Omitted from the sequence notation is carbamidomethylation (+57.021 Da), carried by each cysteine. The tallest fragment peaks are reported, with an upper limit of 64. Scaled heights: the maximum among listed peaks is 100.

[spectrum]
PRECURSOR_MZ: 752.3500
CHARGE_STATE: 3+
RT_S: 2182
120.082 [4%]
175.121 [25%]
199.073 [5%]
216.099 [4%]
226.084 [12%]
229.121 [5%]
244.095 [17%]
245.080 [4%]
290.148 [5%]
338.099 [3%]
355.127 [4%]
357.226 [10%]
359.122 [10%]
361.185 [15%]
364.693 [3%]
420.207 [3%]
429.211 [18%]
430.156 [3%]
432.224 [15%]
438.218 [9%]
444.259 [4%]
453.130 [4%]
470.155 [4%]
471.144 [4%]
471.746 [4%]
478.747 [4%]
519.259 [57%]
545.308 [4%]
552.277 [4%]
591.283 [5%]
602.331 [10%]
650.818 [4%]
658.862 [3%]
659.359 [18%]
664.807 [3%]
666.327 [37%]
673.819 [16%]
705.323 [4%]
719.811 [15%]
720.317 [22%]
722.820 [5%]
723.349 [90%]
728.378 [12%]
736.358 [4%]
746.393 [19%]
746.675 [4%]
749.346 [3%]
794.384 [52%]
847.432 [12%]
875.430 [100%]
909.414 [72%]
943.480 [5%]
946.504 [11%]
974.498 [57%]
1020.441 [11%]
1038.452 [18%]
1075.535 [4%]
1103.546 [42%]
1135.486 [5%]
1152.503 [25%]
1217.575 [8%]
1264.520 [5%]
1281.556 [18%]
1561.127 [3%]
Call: RSLSTGGSEVENEDAGFSAADR (near certain, 99%)
PTMs: none
Molecular formula: C90H143N29O39
Theoretical neutral mass: 2254.0098 Da
Protein match: TBC1 domain family member 14 (TBC1D14, Q9P2M4)
Protein positions: 438-459
Measured neutral mass: 2254.028 Da
What each peak is: 120.082 [F immonium], 175.121 [y1], 216.099 [int. TGG], 226.084 [int. EN-H2O], 229.121 [int. EV], 244.095 [int. EN], 245.080 [int. ED], 290.148 [y2], 357.226 [b3], 359.122 [int. NED], 361.185 [y3], 364.693 [b8-H2O^2], 429.211 [b9-H2O^2], 432.224 [y4], 438.218 [b9^2], 444.259 [b4], 478.747 [b10-H2O^2], 519.259 [y5], 545.308 [b5], 552.277 [b11^2], 602.331 [b6], 659.359 [b7], 664.807 [b13-H2O^2], 666.327 [y6], 673.819 [b13^2], 722.820 [b14-NH3^2], 723.349 [y7], 728.378 [b8-H2O], 746.393 [b8], 746.675 [parent-NH3^3], 794.384 [y8], 847.432 [a9], 875.430 [b9], 909.414 [y9], 946.504 [a10], 974.498 [b10], 1020.441 [y10-H2O], 1038.452 [y10], 1103.546 [b11], 1135.486 [y11-NH3], 1152.503 [y11], 1217.575 [b12], 1264.520 [y12-NH3], 1281.556 [y12]

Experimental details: Source species: Homo sapiens. Peptide fragmentation: HCD.